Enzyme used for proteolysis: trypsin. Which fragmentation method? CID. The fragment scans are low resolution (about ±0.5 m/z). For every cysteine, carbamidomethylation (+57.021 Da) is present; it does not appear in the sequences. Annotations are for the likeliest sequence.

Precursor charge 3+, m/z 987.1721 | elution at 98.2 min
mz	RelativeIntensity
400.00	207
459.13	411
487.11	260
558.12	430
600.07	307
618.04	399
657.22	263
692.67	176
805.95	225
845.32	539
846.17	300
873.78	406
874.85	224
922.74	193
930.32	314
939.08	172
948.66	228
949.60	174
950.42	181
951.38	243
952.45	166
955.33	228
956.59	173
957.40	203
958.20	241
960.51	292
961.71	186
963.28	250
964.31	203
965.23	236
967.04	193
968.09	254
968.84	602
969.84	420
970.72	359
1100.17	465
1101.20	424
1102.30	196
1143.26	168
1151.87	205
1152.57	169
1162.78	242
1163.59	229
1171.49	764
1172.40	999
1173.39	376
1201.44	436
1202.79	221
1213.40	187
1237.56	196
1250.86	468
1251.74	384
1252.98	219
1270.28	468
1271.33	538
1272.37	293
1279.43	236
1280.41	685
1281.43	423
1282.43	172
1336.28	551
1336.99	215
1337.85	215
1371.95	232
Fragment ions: [(459.13, "y5"), (657.22, "y7 +VV"), (1201.44, "b24(2+)"), (1250.86, "b25(2+) +V"), (1336.28, "b27(2+) +GL"), (1371.95, "b28(2+) +A"), (1143.26, "b23-H2O(2+)"), (558.12, "y6 or y11(2+)")]
Proposed peptides:
1. SGAAVSMPGMMDTVLNLGLNDEVVVGLAAK (prob. 60%)
Measured neutral mass: 2958.494 Da